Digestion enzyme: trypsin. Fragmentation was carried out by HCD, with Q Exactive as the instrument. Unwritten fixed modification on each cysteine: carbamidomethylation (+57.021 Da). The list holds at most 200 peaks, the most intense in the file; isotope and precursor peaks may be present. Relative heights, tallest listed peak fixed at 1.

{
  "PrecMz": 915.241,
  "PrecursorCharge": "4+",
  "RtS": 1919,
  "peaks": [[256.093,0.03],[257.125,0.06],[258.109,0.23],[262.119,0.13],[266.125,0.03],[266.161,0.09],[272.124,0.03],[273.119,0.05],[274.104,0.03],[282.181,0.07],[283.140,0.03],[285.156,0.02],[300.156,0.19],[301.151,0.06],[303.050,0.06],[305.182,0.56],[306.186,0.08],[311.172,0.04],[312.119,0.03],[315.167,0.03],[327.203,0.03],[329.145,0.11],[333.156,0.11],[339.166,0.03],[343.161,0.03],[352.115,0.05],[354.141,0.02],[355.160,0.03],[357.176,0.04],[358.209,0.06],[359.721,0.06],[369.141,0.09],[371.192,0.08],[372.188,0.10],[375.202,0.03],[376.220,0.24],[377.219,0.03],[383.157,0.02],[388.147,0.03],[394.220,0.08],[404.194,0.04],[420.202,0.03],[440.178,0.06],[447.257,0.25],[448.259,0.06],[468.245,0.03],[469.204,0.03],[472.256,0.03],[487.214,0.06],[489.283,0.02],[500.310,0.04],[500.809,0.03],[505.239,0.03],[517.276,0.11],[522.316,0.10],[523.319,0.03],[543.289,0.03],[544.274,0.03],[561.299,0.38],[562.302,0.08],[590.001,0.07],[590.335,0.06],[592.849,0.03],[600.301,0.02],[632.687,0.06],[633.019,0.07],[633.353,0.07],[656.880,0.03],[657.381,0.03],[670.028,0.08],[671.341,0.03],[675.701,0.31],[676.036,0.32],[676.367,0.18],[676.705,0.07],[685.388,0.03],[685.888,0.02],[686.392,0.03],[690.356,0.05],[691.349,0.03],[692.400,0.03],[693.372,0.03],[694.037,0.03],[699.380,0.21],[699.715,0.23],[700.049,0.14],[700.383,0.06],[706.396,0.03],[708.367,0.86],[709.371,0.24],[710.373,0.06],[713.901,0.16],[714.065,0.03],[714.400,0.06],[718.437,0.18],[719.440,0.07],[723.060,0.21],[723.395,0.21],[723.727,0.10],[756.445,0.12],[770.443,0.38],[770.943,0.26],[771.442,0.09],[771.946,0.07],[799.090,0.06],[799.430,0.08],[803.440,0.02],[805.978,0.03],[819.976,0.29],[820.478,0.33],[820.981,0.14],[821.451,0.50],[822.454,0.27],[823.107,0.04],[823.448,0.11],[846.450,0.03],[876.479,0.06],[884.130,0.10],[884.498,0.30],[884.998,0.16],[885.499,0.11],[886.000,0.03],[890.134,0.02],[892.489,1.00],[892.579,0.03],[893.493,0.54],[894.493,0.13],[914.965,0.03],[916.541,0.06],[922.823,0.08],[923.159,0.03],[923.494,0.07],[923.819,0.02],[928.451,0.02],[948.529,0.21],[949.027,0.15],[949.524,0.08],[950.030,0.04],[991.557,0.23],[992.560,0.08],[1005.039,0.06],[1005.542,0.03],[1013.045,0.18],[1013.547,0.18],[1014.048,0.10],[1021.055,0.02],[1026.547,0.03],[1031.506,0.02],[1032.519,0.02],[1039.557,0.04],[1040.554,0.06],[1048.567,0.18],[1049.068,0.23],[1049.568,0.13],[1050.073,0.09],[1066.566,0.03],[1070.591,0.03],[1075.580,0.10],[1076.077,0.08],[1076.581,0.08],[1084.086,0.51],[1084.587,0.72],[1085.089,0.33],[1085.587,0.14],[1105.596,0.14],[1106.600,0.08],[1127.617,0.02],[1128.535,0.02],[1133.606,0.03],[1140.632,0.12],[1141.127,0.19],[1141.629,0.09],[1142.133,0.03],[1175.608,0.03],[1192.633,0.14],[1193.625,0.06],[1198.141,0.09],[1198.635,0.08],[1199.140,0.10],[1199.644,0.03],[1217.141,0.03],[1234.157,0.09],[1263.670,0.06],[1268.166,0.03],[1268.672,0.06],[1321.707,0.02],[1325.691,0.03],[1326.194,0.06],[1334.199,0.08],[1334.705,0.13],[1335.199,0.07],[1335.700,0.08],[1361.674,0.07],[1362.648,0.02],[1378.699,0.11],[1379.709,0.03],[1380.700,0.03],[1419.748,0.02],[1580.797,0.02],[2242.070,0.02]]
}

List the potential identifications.
1. KHQKPVPALGQQGGIVEQEAAIDASNVAIFNAATGK (confidence 99%)

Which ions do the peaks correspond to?
DAS-H2O internal 256.093
QQ internal 257.125
EQ internal 258.109
FN internal 262.119
HQ internal 266.125
b2 266.161
EAA internal 272.124
ASN internal 273.119
DAS internal 274.104
PAL internal 282.181
SNV-H2O internal 283.140
NVA internal 285.156
AID internal 300.156
SNV internal 301.151
y3 305.182
y3 M+1 306.186
GGIV internal 327.203
QEA internal 329.145
FNA internal 333.156
VEQ-H2O internal 339.166
VEQ internal 357.176
y4-H2O 358.209
b6(2+) 359.721
AAID internal 371.192
ASNV internal 372.188
IFN internal 375.202
y4 376.220
DASN internal 388.147
b3 394.220
FNAA internal 404.194
y5 447.257
y5 M+1 448.259
b9(2+) 500.310
b9(2+) M+1 500.809
b4 522.316
b4 M+1 523.319
y6-H2O 543.289
y6-NH3 544.274
y6 561.299
y6 M+1 562.302
b17(3+) 590.001
b17(3+) M+1 590.335
b11(2+) 592.849
b18(3+) 632.687
b18(3+) M+1 633.019
b18(3+) M+2 633.353
b12(2+) 656.880
b12(2+) M+1 657.381
b19(3+) 675.701
b19(3+) M+1 676.036
b19(3+) M+2 676.367
b19(3+) M+3 676.705
b13(2+) 685.388
b13(2+) M+1 685.888
b13(2+) M+2 686.392
y7-H2O 690.356
b20(3+) 699.380
b20(3+) M+1 699.715
b20(3+) M+2 700.049
b20(3+) M+3 700.383
y7 708.367
y7 M+1 709.371
y7 M+2 710.373
b14(2+) 713.901
b14(2+) M+1 714.400
b6 718.437
b6 M+1 719.440
b21(3+) 723.060
b21(3+) M+1 723.395
b21(3+) M+2 723.727
b15(2+) 770.443
b15(2+) M+1 770.943
b15(2+) M+2 771.442
b15(2+) M+3 771.946
b23(3+) 799.090
b23(3+) M+1 799.430
y8-H2O 803.440
b16(2+) 819.976
b16(2+) M+1 820.478
b16(2+) M+2 820.981
y8 821.451
y8 M+1 822.454
b17(2+) 884.498
b17(2+) M+1 884.998
b17(2+) M+2 885.499
b17(2+) M+3 886.000
y9 892.489
y9 M+1 893.493
y9 M+2 894.493
b27(3+) 922.823
b27(3+) M+1 923.159
b27(3+) M+2 923.494
b18(2+) 948.529
b18(2+) M+1 949.027
b18(2+) M+2 949.524
b18(2+) M+3 950.030
y10 991.557
y10 M+1 992.560
b19(2+) 1013.045
b19(2+) M+1 1013.547
b19(2+) M+2 1014.048
b20-H2O(2+) 1039.557
b20(2+) 1048.567
b20(2+) M+1 1049.068
b20(2+) M+2 1049.568
b20(2+) M+3 1050.073
b21-NH3(2+) 1075.580
b21-NH3(2+) M+1 1076.077
b21-NH3(2+) M+2 1076.581
b21(2+) 1084.086
b21(2+) M+1 1084.587
b21(2+) M+2 1085.089
b21(2+) M+3 1085.587
y11 1105.596
y11 M+1 1106.600
b22(2+) 1140.632
b22(2+) M+1 1141.127
b22(2+) M+2 1141.629
b22(2+) M+3 1142.133
y12-NH3 1175.608
y12 1192.633
b23(2+) 1198.141
b23(2+) M+1 1198.635
b23(2+) M+2 1199.140
b23(2+) M+3 1199.644
y13 1263.670
b25-H2O(2+) 1268.166
b25-NH3(2+) 1268.672
b26-NH3(2+) 1325.691
b26-NH3(2+) M+1 1326.194
b26(2+) 1334.199
b26(2+) M+1 1334.705
b26(2+) M+2 1335.199
b26(2+) M+3 1335.700
y14-NH3 1361.674
y14 1378.699
y14 M+1 1379.709

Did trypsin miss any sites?
The sequence shows 1: after K1.

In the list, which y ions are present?
y3, y4, y5, y6, y7, y8, y9, y10, y11, y12, y13 and y14.